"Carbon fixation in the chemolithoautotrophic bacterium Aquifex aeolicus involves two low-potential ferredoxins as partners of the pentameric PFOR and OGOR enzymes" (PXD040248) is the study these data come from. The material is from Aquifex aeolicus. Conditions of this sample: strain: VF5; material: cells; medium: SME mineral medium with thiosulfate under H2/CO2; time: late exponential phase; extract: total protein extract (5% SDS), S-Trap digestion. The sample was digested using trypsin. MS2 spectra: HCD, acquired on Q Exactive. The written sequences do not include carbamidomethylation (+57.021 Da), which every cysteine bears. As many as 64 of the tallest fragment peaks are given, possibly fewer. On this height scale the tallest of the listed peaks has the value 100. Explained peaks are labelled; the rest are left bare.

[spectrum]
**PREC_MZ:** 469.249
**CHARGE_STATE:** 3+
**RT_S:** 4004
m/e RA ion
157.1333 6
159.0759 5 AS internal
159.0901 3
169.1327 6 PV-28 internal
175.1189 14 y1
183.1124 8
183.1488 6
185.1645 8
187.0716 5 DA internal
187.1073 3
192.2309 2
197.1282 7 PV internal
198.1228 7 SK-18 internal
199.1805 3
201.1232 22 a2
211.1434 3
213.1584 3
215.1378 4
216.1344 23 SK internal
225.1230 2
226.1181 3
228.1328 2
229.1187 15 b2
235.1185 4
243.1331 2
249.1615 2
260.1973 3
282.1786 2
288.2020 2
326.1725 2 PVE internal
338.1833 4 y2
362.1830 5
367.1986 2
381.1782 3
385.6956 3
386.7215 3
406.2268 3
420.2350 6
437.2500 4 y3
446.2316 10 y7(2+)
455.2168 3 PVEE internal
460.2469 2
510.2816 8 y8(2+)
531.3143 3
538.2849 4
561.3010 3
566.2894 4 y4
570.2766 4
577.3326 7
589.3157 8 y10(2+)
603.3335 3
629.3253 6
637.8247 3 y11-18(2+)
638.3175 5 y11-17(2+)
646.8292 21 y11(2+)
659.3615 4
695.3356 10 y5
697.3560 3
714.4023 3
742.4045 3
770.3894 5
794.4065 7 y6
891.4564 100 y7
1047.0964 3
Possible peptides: {"IDASKPVEEVYR": "99%"}
Molecular formula: C62H100N16O21
Matched intensity: 66%
Bonds covered: 10 of 11
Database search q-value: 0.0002
Species: Aquifex aeolicus
Observed mass: 1404.725 Da
Peptide ends: one end was not made by the enzyme